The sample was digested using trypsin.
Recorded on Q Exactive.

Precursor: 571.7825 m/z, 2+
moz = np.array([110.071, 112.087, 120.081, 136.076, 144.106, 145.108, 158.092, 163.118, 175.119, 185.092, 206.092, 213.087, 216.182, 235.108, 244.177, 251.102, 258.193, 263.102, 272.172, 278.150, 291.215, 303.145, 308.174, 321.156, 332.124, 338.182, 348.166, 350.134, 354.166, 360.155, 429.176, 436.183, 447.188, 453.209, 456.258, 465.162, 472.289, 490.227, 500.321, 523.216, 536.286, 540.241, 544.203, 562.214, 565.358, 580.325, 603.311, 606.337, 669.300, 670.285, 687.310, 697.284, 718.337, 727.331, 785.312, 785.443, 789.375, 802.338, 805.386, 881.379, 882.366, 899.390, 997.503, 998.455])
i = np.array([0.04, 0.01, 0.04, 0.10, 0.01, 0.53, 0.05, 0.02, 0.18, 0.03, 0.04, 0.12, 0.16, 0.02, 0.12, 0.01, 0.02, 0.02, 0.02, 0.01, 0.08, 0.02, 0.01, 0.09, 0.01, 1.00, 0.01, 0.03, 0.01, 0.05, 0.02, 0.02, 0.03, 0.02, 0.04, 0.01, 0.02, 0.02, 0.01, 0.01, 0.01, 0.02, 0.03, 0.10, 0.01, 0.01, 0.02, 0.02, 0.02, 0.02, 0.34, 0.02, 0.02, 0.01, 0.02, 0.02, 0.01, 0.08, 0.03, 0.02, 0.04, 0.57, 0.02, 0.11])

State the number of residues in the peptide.
It has 8 residues.

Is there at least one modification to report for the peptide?
Yes. To report: an iTRAQ 4-plex tag on the N-terminus.

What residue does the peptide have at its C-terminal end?
Arginine, i.e. R.

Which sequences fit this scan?
[+144.1021]-VPDFSDYR
Probability: 0.99
Also possible: -

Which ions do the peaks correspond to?
ion	m/z
Imm-R-NH3	112.087
Imm-F	120.081
Imm-Y	136.076
whole tag	145.108
y1-NH3	158.092
y1	175.119
internal PD-CO	185.092
internal PD	213.087
a1	216.182
internal FS	235.108
b1	244.177
internal DF	263.102
y2-NH3	321.156
internal DFS-H2O	332.124
y2	338.182
internal DFS	350.134
internal PDF	360.155
y3-NH3	436.183
internal PDFS	447.188
y3	453.209
b3	456.258
internal DFSD	465.162
y4-NH3	523.216
y4	540.241
internal PDFSD	562.214
y5-H2O	669.300
y5-NH3	670.285
y5	687.310
y6-NH3	785.312
y6	802.338
b6	805.386
y7-H2O	881.379
y7-NH3	882.366
y7	899.390

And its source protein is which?
Cytochrome b-c1 complex subunit Rieske, mitochondrial (Uqcrfs1, Q9CR68), residues 85 to 92.

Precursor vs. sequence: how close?
Expected m/z 571.7836; deviation -1.9 ppm.